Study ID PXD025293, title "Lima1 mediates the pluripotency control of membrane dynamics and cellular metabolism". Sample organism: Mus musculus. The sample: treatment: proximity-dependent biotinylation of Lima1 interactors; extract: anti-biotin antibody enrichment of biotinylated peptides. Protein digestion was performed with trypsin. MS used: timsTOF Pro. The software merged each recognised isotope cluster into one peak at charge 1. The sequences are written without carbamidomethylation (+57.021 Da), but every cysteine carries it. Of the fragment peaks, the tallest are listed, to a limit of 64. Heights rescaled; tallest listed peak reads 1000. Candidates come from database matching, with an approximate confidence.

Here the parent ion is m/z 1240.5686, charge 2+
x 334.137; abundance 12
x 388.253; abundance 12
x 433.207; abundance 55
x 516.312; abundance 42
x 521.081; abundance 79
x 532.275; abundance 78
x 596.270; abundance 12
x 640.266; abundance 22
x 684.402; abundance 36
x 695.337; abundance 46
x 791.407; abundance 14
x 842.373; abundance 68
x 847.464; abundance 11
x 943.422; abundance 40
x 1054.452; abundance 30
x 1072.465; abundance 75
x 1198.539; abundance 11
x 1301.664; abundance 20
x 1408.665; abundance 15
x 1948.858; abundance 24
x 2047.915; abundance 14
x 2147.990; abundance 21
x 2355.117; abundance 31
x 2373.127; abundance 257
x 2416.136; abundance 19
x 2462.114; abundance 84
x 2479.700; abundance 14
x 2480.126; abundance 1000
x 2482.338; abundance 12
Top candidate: unknown
Neutral mass: 2479.123 Da